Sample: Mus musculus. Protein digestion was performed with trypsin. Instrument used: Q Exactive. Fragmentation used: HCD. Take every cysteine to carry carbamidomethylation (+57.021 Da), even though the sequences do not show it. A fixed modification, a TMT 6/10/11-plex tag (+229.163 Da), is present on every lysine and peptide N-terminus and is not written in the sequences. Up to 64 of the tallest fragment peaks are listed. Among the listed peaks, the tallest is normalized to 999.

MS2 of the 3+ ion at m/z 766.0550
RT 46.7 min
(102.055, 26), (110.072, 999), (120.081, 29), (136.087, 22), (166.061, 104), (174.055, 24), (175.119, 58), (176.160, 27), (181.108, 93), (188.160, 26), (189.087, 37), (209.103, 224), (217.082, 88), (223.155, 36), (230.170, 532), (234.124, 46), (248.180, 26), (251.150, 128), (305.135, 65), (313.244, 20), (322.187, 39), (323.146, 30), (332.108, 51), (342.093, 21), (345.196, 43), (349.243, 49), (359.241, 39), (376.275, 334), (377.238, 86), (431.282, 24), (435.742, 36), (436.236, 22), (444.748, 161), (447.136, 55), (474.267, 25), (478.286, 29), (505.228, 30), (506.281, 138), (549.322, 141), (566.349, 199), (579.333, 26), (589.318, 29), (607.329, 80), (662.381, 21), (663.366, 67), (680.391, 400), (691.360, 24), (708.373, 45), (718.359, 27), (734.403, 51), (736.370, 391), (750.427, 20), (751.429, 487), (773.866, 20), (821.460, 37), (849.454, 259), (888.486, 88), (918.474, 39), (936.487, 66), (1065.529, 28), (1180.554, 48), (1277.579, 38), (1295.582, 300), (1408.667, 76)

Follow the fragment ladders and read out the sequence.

Precursor m/z 766.0550, charge 3+, neutral mass 2295.143 Da.

y fragments, read from the C-terminus, starting with one water and one proton (19.018):
y1 376.275: +357.257 = K(+229.16)
y2 566.349: +190.074 = W(+3.99)
y3 680.391: +114.042 = N
y4 751.429: +71.038 = A
y5 888.486: +137.057 = H
Spacing between the final y ion and MH+: 1407.66 = a gap, left open

b ladder, read from the N-terminal end, beginning with a proton (1.007):
b1 377.238: +376.231 = F with the terminal +229.16
b2 506.281: +129.043 = E
b3 607.329: +101.048 = T
b4 736.370: +129.041 = E
b5 849.454: +113.084 = L/I
b6 936.487: +87.033 = S
b7 1065.529: +129.042 = E
b8 1180.554: +115.025 = D
b9 1295.582: +115.028 = D
b10 1408.667: +113.085 = L/I

Result: FETEISEDDIHANW(kyn)K, 2295.142 Da (calculated). These steps cannot tell L from I.

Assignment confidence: 90%
What each peak is:
| m/z | ion |
|---|---|
| 110.07 | Imm-H |
| 230.17 | intact tag |
| 751.43 | y4 |
| 680.39 | y3 |
| 736.37 | b4 |
| 376.28 | y1 |
| 1295.58 | b9 |
| 849.45 | b5 |
| 209.10 | internal HA |
| 566.35 | y2 |
| 444.75 | y5++ |
| 549.32 | y2-NH3 |
| 506.28 | b2 |
| 251.15 | internal IH |
| 181.11 | internal HA-CO |
| 888.49 | y5 |
| 217.08 | internal SE |
| 377.24 | b1 |
| 607.33 | b3 |
| 1408.67 | b10 |
| 663.37 | y3-NH3 |
| 936.49 | b6 |
| 447.14 | internal SEDD |
| 332.11 | internal SED |
| 734.40 | y4-NH3 |
| 349.24 | a1 |
| 1180.55 | b8 |
| 708.37 | a4 |
| 918.47 | b6-H2O |
| 322.19 | internal IHA |
| 1277.58 | b9-H2O |
| 821.46 | a5 |
| 189.09 | internal SE-CO |
| 223.16 | internal IH-CO |
| 323.15 | internal HAN |
| 589.32 | b3-H2O |
| 478.29 | a2 |
| 120.08 | Imm-F |
| 1065.53 | b7 |
| 718.36 | b4-H2O |
| 102.06 | Imm-E |
| 579.33 | a3 |
| 436.24 | y5-NH3++ |
| 662.38 | y3-H2O |